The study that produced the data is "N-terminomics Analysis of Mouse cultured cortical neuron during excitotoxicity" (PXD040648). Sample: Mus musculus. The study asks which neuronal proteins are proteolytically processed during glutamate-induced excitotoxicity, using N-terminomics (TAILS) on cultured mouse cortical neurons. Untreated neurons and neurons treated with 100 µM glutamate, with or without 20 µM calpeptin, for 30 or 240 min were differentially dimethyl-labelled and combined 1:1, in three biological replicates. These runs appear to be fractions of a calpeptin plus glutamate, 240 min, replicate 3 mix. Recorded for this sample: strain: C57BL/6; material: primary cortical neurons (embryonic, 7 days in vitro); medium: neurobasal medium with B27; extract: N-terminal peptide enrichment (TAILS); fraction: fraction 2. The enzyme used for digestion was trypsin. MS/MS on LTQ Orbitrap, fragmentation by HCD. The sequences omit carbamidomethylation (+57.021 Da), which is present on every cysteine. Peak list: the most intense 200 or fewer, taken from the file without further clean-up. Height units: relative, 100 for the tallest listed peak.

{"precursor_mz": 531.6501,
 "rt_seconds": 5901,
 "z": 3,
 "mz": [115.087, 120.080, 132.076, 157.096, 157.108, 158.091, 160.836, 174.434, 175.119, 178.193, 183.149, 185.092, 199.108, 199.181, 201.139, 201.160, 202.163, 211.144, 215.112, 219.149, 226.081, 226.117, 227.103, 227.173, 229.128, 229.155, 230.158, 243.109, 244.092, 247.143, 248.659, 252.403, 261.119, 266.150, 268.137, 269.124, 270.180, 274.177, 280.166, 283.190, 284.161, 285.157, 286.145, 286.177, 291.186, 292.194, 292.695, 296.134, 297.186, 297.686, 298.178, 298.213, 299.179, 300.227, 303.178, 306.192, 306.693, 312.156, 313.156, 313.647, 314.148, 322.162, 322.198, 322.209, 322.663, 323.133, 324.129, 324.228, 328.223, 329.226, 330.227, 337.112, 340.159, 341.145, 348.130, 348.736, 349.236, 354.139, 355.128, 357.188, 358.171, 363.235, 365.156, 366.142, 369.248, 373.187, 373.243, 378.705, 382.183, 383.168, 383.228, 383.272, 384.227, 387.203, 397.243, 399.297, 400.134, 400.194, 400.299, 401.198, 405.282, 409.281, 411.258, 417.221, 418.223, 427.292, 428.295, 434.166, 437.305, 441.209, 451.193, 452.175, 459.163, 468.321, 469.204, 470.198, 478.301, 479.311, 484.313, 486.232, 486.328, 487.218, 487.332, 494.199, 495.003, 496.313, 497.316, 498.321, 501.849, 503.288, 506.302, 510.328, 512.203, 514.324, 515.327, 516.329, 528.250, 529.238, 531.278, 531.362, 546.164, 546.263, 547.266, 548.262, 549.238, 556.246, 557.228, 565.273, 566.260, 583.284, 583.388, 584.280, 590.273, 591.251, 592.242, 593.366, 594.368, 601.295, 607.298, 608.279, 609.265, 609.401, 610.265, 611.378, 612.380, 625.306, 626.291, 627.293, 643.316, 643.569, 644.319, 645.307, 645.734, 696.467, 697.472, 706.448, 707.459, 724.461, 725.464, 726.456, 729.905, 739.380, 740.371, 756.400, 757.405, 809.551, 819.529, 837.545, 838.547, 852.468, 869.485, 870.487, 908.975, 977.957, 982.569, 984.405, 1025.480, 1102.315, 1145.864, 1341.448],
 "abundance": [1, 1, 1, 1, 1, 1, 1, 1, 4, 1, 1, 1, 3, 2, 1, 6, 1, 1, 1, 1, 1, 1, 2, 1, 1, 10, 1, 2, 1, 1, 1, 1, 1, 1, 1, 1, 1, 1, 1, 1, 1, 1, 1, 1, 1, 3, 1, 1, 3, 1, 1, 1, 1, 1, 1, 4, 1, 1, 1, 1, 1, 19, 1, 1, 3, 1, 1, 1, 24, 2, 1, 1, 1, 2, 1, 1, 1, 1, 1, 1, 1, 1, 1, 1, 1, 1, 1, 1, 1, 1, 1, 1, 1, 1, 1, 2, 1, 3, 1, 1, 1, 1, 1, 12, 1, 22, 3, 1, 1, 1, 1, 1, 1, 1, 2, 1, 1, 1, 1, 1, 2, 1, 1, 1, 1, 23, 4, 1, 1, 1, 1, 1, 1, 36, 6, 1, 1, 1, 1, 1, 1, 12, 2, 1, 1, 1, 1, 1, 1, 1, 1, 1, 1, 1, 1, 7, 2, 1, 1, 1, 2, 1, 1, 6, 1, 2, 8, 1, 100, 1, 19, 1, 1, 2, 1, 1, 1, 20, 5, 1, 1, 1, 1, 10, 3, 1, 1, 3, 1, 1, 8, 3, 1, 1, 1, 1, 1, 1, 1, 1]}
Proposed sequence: (me2)-SIVVSPILIPENQR [fairly high]
PTMs: dimethylation on the N-terminus | Monoisotopic mass: 1591.9297 Da | Matched intensity: 88% | Backbone bonds with an ion: 12 of 13 | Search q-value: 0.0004 | Neutral mass: 1591.928 Da
Marked peaks: 643.316 y5 | 514.324 b5 | 328.223 b3 | 496.313 b5-H2O | 427.292 b4 | 724.461 b7 | 644.319 y5 iso1 | 322.162 y5 2+ | 546.263 y4 | 417.221 y3 | 756.400 y6 | 229.155 b2 | 869.485 y7 | 626.291 y5-NH3 | 593.366 b6-H2O | 515.327 b5 iso1 | 201.160 a2 | 611.378 b6 | 725.464 b7 iso1 | 175.119 y1 | 497.316 b5-H2O iso1 | 322.663 y5 2+ iso1 | 428.295 b4 iso1 | 400.194 y3-NH3 | 199.108 internal-PE-CO | 837.545 b8 | 757.405 y6 iso1 | 870.487 y7 iso1 | 341.145 internal-PEN | 329.226 b3 iso1 | 227.103 internal-PE | 696.467 a7 | 399.297 a4 | 469.204 internal-PENQ | 625.306 y5-H2O | 243.109 internal-NQ | 594.368 b6-H2O iso1 | 547.266 y4 iso1 | 486.328 a5 | 418.223 y3 iso1 | 627.293 y5-NH3 iso1 | 303.178 y2 | 211.144 b2-H2O | 612.380 b6 iso1 | 528.250 y4-H2O | 286.177 internal-VVS | 298.178 internal-SPI | 706.448 b7-H2O | 397.243 internal-VSPI | 529.238 y4-NH3 | 324.228 internal-PIL | 411.258 internal-SPIL | 313.647 y5-NH3 2+ | 838.547 b8 iso1 | 284.161 internal-VSP | 230.158 b2 iso1 | 409.281 b4-H2O | 226.081 internal-EN-H2O | 313.156 y5-H2O 2+ | 158.091 y1-NH3 | 739.380 y6-NH3 | 697.472 a7 iso1 | 300.227 a3 | 809.551 a8 | 378.705 y6 2+ | 383.228 internal-VVSP | 819.529 b8-H2O | 314.148 y5-NH3 2+ iso1 | 202.163 a2 iso1 | 516.329 b5 iso2 | 323.133 internal-PEN-H2O | 487.332 a5 iso1 | 185.092 internal-SP | 401.198 y3-NH3 iso1 | 244.092 internal-EN | 498.321 b5-H2O iso2 | 384.227 internal-VVSP iso1 | 299.179 internal-SPI iso1 | 982.569 y8 | 280.166 internal-SPI-H2O | 330.227 b3 iso2 | 400.299 a4 iso1 | 266.150 internal-VSP-H2O | 157.108 y1-H2O | 157.096 internal-SP-CO | 215.112 internal-NQ-CO